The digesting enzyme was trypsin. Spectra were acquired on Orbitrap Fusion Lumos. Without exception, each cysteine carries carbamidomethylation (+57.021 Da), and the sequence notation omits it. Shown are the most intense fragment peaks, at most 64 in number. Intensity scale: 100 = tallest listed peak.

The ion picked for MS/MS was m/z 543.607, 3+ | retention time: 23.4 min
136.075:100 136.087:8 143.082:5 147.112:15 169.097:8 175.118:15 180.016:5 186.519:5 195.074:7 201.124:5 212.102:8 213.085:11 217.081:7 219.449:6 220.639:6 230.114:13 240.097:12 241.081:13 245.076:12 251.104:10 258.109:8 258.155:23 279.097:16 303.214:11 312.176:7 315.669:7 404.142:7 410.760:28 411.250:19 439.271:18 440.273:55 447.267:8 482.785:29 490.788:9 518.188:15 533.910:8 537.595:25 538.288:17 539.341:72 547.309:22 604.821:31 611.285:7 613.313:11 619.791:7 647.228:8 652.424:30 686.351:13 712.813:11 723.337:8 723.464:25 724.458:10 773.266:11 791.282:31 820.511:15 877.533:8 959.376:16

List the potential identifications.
{"QEYDESGPAIVHRK": "very high"}

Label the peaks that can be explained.
immonium Y (136.075), y1 (147.112), int. PA (169.097), int. ES (217.081), y3++ (220.639), a2 (230.114), b2-H2O (240.097), b2-NH3 (241.081), int. DE (245.076), int. YD-CO (251.104), b2 (258.109), int. YD (279.097), y2 (303.214), b3-NH3 (404.142), y7++ (410.760), y8++ (439.271), y3 (440.273), y9++ (482.785), b4-H2O (518.188), prec-H2O+++ (537.595), y4 (539.341), y10++ (547.309), y11++ (604.821), b5-H2O (647.228), y5 (652.424), y12++ (686.351), y6 (723.464), b7-H2O (791.282), y7 (820.511), y8 (877.533), b9-H2O (959.376)

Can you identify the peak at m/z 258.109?
m/z 258.109: b2, the first 2 residues (QE), charge 1+.